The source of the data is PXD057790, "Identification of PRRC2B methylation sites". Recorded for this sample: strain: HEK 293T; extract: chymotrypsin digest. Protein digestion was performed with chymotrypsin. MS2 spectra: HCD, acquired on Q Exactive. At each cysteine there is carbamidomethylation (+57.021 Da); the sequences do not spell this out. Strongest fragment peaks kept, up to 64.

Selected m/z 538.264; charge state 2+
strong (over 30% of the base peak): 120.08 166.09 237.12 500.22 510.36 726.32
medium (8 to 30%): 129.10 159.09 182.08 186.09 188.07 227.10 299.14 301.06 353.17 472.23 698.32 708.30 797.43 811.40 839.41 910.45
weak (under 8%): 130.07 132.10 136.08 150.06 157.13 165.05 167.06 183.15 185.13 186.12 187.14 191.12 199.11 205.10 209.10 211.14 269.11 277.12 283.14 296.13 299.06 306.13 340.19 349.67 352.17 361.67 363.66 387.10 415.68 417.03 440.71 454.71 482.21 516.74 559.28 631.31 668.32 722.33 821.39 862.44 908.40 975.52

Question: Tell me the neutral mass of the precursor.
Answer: 1074.513 Da, i.e. (m/z − 1.00728) × 2.

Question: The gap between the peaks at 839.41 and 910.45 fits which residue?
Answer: Subtraction gives 71.04, which matches the residue mass of alanine (A) (71.04).

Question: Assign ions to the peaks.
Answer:
| m/z | ion |
|---|---|
| 726.32 | b7 |
| 166.09 | y1 |
| 120.08 | imm. F |
| 500.22 | b5 |
| 237.12 | y2 |
| 839.41 | b8 |
| 472.23 | a5 |
| 227.10 | int(PE) |
| 910.45 | b9 |
| 708.30 | b7-H2O |
| 698.32 | a7 |
| 299.14 | b6++ |
| 209.10 | b2 |
| 205.10 | int(GF) |
| 482.21 | b5-H2O |
| 185.13 | int(IA) |
| 340.19 | int(PEI) |
| 157.13 | int(IA-CO) |
| 821.39 | b8-H2O |
| 363.66 | b7++ |
| 296.13 | b3 |
| 199.11 | int(PE-CO) |

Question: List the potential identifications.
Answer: AHSGFPEIAF, 99%

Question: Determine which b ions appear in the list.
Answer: b2, b3, b5, b6, b7, b8 and b9.

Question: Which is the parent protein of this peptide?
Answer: DNA mismatch repair protein Msh6 (MSH6, P52701), residues 457 to 466.

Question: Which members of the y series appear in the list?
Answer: y1 and y2.

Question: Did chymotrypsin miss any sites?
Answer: No.